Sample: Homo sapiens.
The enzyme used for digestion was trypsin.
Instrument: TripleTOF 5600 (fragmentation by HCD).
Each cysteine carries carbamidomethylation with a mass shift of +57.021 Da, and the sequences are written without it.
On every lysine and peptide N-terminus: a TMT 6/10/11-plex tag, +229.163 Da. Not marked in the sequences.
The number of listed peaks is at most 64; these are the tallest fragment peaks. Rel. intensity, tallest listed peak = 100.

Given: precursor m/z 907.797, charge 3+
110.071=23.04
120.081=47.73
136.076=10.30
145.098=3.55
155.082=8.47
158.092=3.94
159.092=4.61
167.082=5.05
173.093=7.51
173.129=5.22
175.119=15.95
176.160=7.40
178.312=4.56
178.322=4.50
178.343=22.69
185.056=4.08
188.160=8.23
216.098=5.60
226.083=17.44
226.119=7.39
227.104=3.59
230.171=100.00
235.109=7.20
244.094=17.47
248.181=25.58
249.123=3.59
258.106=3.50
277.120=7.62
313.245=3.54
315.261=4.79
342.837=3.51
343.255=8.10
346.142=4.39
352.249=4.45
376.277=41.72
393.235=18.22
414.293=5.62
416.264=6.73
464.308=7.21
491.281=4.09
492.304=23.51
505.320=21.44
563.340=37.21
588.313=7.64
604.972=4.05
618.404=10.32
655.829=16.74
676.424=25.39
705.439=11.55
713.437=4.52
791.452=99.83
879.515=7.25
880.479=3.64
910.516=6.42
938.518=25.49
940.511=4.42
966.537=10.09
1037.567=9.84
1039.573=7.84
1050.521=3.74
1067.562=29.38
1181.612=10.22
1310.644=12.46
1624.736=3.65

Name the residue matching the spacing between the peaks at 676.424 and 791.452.
Difference 115.028, in line with aspartate (D) (residue mass 115.027).

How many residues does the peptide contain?
21 residues.

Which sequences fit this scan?
YVALDFENEMATAASSSSLEK [high]

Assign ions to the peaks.
* 376.277 = y1
* 505.320 = y2
* 618.404 = y3
* 705.439 = y4
* 966.537 = y7
* 1037.567 = y8
* 393.235 = b1
* 492.304 = b2
* 563.340 = b3
* 676.424 = b4
* 791.452 = b5
* 938.518 = b6
* 1067.562 = b7
* 1181.612 = b8
* 1310.644 = b9
* 464.308 = a2
* 1039.573 = a7
* 145.098 = AT-28 internal
* 155.082 = AT-18 internal
* 173.093 = AT internal
* 216.098 = EN-28 internal
* 226.083 = EN-18 internal
* 244.094 = EN internal
* 249.123 = FE-28 internal
* 277.120 = FE internal
* 120.081 = immonium F
* 136.076 = immonium Y
* 230.171 = whole tag

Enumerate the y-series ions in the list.
y1, y2, y3, y4, y7 and y8.

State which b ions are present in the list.
b1, b2, b3, b4, b5, b6, b7, b8 and b9.

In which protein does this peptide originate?
Actin, alpha skeletal muscle (ACTA1, P68133), residues 220 to 240 (not unique: other genes encoding it, 3).

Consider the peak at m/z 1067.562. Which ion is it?
The ion b7 gives the peak at m/z 1067.562; it corresponds to the first 7 residues (YVALDFE), charge 1+.